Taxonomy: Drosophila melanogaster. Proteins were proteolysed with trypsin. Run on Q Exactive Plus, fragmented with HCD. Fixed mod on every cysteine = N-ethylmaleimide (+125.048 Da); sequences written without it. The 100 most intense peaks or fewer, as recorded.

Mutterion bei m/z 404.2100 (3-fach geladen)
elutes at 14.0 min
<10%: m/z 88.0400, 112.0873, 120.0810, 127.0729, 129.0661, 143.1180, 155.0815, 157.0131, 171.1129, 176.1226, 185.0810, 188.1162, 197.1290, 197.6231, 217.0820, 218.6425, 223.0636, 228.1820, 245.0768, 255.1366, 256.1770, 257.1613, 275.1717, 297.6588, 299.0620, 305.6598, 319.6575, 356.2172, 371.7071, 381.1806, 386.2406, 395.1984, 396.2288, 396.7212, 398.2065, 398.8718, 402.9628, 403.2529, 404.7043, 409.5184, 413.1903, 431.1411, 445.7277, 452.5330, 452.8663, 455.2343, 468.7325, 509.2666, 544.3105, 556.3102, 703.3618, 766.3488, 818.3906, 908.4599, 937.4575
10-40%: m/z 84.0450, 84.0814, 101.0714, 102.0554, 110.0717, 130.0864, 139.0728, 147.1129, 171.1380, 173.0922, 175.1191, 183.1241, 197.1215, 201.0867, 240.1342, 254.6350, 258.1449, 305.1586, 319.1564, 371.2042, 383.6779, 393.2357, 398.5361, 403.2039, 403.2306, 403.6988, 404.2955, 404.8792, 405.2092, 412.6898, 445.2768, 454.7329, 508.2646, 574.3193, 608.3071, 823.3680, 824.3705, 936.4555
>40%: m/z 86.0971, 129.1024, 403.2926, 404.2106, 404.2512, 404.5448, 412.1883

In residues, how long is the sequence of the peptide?
Residue count: 10.

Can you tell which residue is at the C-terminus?
Lysine (K)

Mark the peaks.
y1 = 147.1129, y2 = 275.1717, y4 = 445.2768, y5 = 574.3193, y6 = 703.3618, y7 = 818.3906, b2 = 256.1770, b3 = 393.2357, b3^2 = 197.1215, b4 = 508.2646, b4^2 = 254.6350, b5^2 = 319.1564, b6 = 766.3488, b6^2 = 383.6779, b7 = 823.3680, b7^2 = 412.1883, b8 = 936.4555, b8^2 = 468.7325, y1-18 = 129.1024, y1-17 = 130.0864, y2-18 = 257.1613, y2-17 = 258.1449, y5-18 = 556.3102, b2-17^2 = 120.0810, b3-18^2 = 188.1162, a2 = 228.1820, a8 = 908.4599, precursor-18^3 = 398.2065, precursor-17^3 = 398.5361, precursor^3 = 404.2106, int GI-28 = 143.1180, int GI = 171.1129, int DE-28 = 217.0820, int DE = 245.0768, int DEEG = 431.1411, imm. E-18 = 84.0450, imm. K-17 = 84.0814, imm. L/I = 86.0971, imm. D = 88.0400, imm. Q = 101.0714, imm. E = 102.0554, imm. H = 110.0717, imm. R-17 = 112.0873, b3^2 iso1 = 197.6231, b4^2 iso1 = 255.1366, b5^2 iso1 = 319.6575, precursor-17^3 iso1 = 398.8718, precursor^3 iso1 = 404.5448, precursor^3 iso2 = 404.8792, b7^2 iso1 = 412.6898, b7^2 iso2 = 413.1903, b4 iso1 = 509.2666, b7 iso1 = 824.3705, b8 iso1 = 937.4575

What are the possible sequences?
RVHDEEGIQK - 0.99

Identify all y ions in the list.
y1, y2, y4, y5, y6 and y7.

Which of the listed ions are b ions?
b2, b3, b4, b5, b6, b7 and b8.

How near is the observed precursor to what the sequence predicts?
A theoretical m/z of 404.2107 puts the error at -1.7 ppm.

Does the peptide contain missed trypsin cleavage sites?
The count is 1, after R1.